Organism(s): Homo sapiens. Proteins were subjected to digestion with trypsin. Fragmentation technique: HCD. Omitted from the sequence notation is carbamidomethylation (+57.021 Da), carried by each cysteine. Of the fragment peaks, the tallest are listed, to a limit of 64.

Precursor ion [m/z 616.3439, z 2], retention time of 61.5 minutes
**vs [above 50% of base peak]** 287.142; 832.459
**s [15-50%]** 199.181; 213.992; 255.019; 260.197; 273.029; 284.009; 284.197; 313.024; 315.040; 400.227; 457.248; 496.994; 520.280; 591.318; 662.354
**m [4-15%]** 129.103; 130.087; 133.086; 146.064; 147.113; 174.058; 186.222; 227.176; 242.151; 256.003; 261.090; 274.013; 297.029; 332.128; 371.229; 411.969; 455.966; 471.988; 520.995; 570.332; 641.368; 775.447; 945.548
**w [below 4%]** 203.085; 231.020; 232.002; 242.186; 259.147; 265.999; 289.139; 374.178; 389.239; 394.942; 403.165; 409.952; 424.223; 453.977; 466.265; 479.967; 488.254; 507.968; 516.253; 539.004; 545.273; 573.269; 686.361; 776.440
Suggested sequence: [Acetyl]-MLLGLAAMELK [99%]
Modifications: acetylation on the N-terminus | Calculated monoisotopic mass: 1230.6716 Da | Mass error: +1.3 ppm | Share of listed intensity explained: 57% | Bond coverage: 10 of 10 | Source protein: Ras association domain-containing protein 7 (RASSF7, Q02833) | Residues: 1-11 | Species: Homo sapiens | Measured neutral mass: 1230.673 Da | Order taken from the database: none
Interpreted peaks: y1 = 147.11, y2 = 260.20, y3 = 389.24, y4 = 520.28, y5 = 591.32, y6 = 662.35, y8 = 832.46, y9 = 945.55, b1 = 174.06, b2 = 287.14, b3 = 400.23, b4 = 457.25, b5 = 570.33, b6 = 641.37, y1-H2O = 129.10, y1-NH3 = 130.09, y2-H2O = 242.19, y3-H2O = 371.23, a1 = 146.06, a2 = 259.15, internal-LL-CO = 199.18, internal-AM = 203.09, internal-LL = 227.18, internal-GLA = 242.15, internal-ME = 261.09, internal-LLG = 284.20, internal-AME = 332.13, internal-AAME = 403.17